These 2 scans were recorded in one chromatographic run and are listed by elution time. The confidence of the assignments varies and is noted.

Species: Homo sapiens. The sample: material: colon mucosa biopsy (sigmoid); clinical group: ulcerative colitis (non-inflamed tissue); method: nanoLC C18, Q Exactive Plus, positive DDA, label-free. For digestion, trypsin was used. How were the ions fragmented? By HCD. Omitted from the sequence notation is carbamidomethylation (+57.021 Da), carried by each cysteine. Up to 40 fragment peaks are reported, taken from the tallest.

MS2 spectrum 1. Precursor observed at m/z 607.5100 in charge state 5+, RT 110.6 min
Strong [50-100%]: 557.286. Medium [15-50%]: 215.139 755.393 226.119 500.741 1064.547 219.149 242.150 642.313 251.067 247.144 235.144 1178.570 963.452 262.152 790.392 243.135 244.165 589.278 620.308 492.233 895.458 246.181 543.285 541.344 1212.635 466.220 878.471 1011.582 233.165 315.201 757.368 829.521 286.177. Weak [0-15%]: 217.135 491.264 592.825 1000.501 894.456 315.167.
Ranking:
* DKGTGREQQIVIQ[Deamidated]SSGGLSKDDIENMVK (65%)
* DKGTGREQQIVIQSSGGLSKDDIENMVK via the M+1 peak (25%)
Assignments for the first candidate:
246.181  y2
491.264  y4
620.308  y5
963.452  y8
1178.570  y10
790.392  y15 2+
500.741  b9 2+
557.286  b10 2+
1212.635  b11
226.119  b2-H2O
492.233  b9-NH3 2+
315.167  internal-SGGL

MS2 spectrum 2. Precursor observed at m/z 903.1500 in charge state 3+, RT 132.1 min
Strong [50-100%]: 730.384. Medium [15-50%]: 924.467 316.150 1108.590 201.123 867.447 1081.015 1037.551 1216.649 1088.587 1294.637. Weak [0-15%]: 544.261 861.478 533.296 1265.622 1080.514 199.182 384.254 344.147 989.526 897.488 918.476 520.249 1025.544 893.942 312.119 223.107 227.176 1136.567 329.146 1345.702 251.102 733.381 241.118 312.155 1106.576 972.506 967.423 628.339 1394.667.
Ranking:
* SLDLDISKTNVNGGAIALGHPLGGSGSR via the M+1 peak (80%)
* SLDLDISKTNVN[Deamidated]GGAIALGHPLGGSGSR (5%)
Assignments for the first candidate:
520.249  y6
730.384  y8
867.447  y9
924.467  y10
1037.551  y11
1108.590  y12
1025.544  y22 2+
201.123  b2
316.150  b3
544.261  b5
344.147  internal-DLD